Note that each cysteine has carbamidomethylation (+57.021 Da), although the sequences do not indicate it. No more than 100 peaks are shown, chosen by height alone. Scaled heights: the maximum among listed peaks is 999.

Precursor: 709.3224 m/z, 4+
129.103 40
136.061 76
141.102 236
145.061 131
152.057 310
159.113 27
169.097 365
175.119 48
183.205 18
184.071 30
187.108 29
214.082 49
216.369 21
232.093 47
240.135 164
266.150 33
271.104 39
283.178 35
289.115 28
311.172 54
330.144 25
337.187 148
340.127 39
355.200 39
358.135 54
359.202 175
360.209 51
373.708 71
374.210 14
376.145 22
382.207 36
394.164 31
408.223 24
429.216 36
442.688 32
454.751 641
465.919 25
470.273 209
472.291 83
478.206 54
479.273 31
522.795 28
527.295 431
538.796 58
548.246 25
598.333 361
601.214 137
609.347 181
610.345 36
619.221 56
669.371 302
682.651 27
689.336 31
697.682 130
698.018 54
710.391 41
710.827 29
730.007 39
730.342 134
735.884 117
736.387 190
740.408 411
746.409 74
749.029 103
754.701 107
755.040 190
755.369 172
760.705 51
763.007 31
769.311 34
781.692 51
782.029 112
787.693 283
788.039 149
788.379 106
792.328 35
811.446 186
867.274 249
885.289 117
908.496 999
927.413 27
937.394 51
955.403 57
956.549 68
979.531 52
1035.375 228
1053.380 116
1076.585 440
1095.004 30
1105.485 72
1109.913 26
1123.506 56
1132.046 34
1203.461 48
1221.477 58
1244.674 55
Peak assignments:
mz,ion
175.119,y1
359.202,y3
472.291,y4
609.347,y5
746.409,y6
373.708,y6^2
956.549,y8
735.884,y13^2
730.007,y19^3
145.061,b2
232.093,b3
289.115,b4
376.145,b5
214.082,b3-18
271.104,b4-18
358.135,b5-18
360.209,y3 M+1
374.210,y6^2 M+1
610.345,y5 M+1
730.342,y19^3 M+1
736.387,y13^2 M+1
Putative IDs: {"SGSGSVGNGS(ph)SRYSPSQN(deam)SPIHHIPSR picked at isotope +1": "low, 40%", "SGSGSVGN(deam)GS(ph)SRYSPSQNSPIHHIPSR picked at isotope +1": "very low, 30%", "SGSGSVGNGS(ph)SRYSPSQ(deam)NSPIHHIPSR picked at isotope +1": "very low, 10%"}

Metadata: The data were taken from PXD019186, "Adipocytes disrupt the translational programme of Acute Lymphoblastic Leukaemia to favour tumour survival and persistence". The sample under study is from Homo sapiens. Recorded for this sample: strain: Nalm-6; material: leukaemia cells isolated from co-culture; health: acute lymphoblastic leukaemia; medium: RPMI 1640 with 10% FBS; extract: phosphopeptides (TiO2 enrichment). The proteins had been digested by trypsin. Tandem mass spectra were obtained on Q Exactive.